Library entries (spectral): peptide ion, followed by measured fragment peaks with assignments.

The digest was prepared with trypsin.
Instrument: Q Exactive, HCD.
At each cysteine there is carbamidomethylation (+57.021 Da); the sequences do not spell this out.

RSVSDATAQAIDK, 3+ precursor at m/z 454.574
943.383 ... 2
795.382 ... 2
788.388 ... 2 "b8"
770.375 ... 8 "b8-H2O"
760.322 ... 8
746.403 ... 18 "y7"
717.353 ... 13 "b7"
707.392 ... 2
699.343 ... 22 "b7-H2O"
689.357 ... 3 "a7"
673.325 ... 8
663.273 ... 16
662.273 ... 6
645.357 ... 38 "y6"
616.304 ... 48 "b6"
610.314 ... 3
588.310 ... 2 "a6"
574.320 ... 22 "y5"
557.294 ... 27 "y5-NH3"
556.307 ... 8 "y5-H2O"
545.267 ... 100 "b5"
528.239 ... 2 "b5-NH3"
503.245 ... 3
501.240 ... 6
499.250 ... 2
485.239 ... 3 "b10-H2O++"
473.282 ... 3
456.255 ... 2
450.227 ... 3 "b9-H2O++ iso1"
449.721 ... 3 "b9-H2O++"
448.568 ... 3 "precursor-H2O+++"
446.262 ... 34 "y4"
442.893 ... 3
430.243 ... 10 "b4"
422.216 ... 5
412.230 ... 7 "b4-H2O"
410.201 ... 2
405.227 ... 2
394.209 ... 3
386.212 ... 9
385.693 ... 11 "b8-H2O++"
384.221 ... 2
380.667 ... 52
380.166 ... 9
375.224 ... 18 "y3"
372.193 ... 10
371.696 ... 27
371.656 ... 2
362.691 ... 3
359.179 ... 7 "b7++"
357.215 ... 2 "y3-H2O"
350.175 ... 12 "b7-H2O++"
348.694 ... 2
343.210 ... 13 "b3"
340.200 ... 2
336.673 ... 1
336.179 ... 8
332.142 ... 2
327.172 ... 3
323.187 ... 2
315.214 ... 2 "a3"
313.186 ... 3 "internal QAI"
308.656 ... 2 "b6++"
285.653 ... 1
284.159 ... 8
278.656 ... 2 "y5-H2O++"
271.139 ... 13 "internal AQA"
264.132 ... 5 "b5-H2O++"
262.140 ... 39 "y2"
245.130 ... 2
244.130 ... 3 "y2-H2O"
243.133 ... 2
226.119 ... 6
217.134 ... 2
215.139 ... 2
206.619 ... 2 "b4-H2O++"
200.334 ... 2
200.103 ... 16 "internal AQ"
187.107 ... 1 "internal SV"
183.076 ... 2
182.092 ... 2
175.119 ... 7
173.092 ... 7 "internal AT"
158.111 ... 2
158.092 ... 1
157.133 ... 5
155.081 ... 3 "internal AT-H2O"
147.113 ... 19 "y1"
145.098 ... 12 "internal AT-CO"
136.076 ... 1
133.043 ... 2
130.087 ... 11 "y1-NH3"
129.103 ... 16 "y1-H2O"
127.086 ... 2
120.081 ... 16
110.061 ... 2
105.236 ... 1
101.072 ... 14 "imm Q"
96.775 ... 11
95.461 ... 1
Certainty: 99%

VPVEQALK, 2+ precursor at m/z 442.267
784.456 ... 17 "y7"
687.403 ... 22 "y6"
654.376 ... 3
641.408 ... 1
639.381 ... 5
638.346 ... 4 "internal PVEQAL"
588.335 ... 17 "y5"
570.320 ... 1 "y5-H2O"
557.328 ... 1
525.267 ... 6 "internal PVEQA"
508.284 ... 1
459.292 ... 3 "y4"
454.228 ... 3 "internal PVEQ"
428.212 ... 1 "internal VEQA"
392.732 ... 100 "y7++"
357.212 ... 1
331.232 ... 3 "y3"
329.150 ... 1
327.695 ... 8
326.171 ... 2 "internal PVE"
320.195 ... 8
260.198 ... 1 "y2"
226.119 ... 2
201.123 ... 4
197.129 ... 16 "b2"
183.112 ... 3
169.134 ... 22 "a2"
147.113 ... 12 "y1"
130.086 ... 4 "y1-NH3"
129.103 ... 6 "y1-H2O"
96.778 ... 1
96.772 ... 5
86.097 ... 6 "imm L/I"
84.082 ... 3 "imm K-NH3"
72.082 ... 52 "imm V"
70.066 ... 39 "imm P"
70.062 ... 1
Certainty: 99%